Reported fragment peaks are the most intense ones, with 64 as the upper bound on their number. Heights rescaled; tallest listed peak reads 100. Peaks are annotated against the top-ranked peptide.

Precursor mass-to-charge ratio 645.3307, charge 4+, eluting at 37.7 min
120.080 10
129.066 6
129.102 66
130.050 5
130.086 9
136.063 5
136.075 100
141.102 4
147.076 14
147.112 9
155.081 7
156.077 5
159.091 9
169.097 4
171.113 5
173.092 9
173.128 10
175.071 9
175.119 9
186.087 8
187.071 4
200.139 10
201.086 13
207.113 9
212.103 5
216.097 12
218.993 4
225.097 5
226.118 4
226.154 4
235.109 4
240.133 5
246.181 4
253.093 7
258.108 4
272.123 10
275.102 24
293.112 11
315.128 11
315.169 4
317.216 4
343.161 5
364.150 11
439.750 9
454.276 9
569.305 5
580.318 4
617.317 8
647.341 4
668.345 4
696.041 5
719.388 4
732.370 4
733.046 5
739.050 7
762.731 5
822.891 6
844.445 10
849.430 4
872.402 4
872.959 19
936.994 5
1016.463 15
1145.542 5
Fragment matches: 175.12 -> y1 +R, 580.32 -> y5, 439.75 -> y8++ +ARA, 617.32 -> y11++ +PEE, 844.45 -> y15++, 872.96 -> y16++ +G, 936.99 -> y17++ +K, 696.04 -> y20+++ +AAA, 739.05 -> y21+++ +E, 762.73 -> y22+++ +A, 130.05 -> b1 +[Acetyl]-S, 293.11 -> b2 +Y, 364.15 -> b3 +A, 275.10 -> b2-H2O, 1145.54 -> b22-NH3++, 272.12 -> internal AEA, 343.16 -> internal AEAA, 136.08 -> immonium Y
Peptide matches: {"[Acetyl]-SYAEAAAKGPKQTPEEARAPNPPR": "90%"}
Mods: acetylation on the N-terminus
Elemental formula: C111H176N34O37
Calculated monoisotopic mass: 2577.2936 Da
Mass error: +0.1 ppm
Backbone bonds with an ion: 11 of 23
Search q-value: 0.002
Protein match: Mitochondrial outer membrane protein OM14 C-terminal domain-containing protein (IFM60648_07977, A0ABQ1ASG3)
Position in protein: 2-25
Precursor neutral mass: 2577.294 Da

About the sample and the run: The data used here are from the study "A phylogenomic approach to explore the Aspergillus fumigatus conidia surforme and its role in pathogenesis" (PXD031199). Recorded for this sample: material: conidial surface peptides (trypsin shaving); medium: potato dextrose agar. Cleavage enzyme: trypsin. Acquired on Q Exactive HF.